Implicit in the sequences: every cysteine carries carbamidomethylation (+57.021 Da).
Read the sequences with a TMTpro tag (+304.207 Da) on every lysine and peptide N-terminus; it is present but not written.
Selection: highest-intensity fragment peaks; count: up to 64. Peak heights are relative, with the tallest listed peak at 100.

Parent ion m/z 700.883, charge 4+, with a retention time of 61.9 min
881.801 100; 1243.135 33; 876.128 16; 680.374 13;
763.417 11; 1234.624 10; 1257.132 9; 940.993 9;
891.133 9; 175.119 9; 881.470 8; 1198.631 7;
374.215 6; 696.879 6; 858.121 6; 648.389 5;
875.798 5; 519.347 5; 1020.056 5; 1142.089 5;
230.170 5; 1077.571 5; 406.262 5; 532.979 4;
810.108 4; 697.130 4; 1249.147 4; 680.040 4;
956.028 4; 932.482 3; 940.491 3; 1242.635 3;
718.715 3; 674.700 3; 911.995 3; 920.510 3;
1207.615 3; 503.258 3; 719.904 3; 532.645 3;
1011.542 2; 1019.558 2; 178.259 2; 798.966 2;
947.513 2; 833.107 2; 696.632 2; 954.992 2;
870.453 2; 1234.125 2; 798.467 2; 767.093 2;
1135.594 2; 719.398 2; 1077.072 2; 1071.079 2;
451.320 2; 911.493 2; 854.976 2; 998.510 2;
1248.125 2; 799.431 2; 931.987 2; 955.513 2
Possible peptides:
1. TLEDQANEYRVKLEEAQR, near certain
Matched intensity: 23% | Cleavages seen: 8 of 17 | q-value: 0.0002 | Species: Mus musculus
Peak annotations: b4 (763.417) | y1 (175.119) | y3 (374.215) | p-NH3++++ isotope (696.879) | b3 (648.389) | b2 (519.347) | b12-NH3++ (1020.056) | y15++ isotope (1077.571) | b1 (406.262) | y10+++ isotope (532.979) | p-NH3++++ 2nd isotope (697.130) | y14+++ (680.040) | y12-NH3++ isotope (911.995) | y4 (503.258) | y10+++ (532.645) | y14++ (1019.558) | y10++ isotope (798.966) | p-NH3++++ (696.632) | y10++ (798.467) | y15++ (1077.072) | y12-NH3++ (911.493)

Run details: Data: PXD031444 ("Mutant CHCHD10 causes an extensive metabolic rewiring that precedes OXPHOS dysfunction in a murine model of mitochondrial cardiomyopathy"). Species: Mus musculus. Conditions of this sample: material: heart. enzyme=trypsin. These are HCD spectra acquired on Orbitrap Fusion Lumos.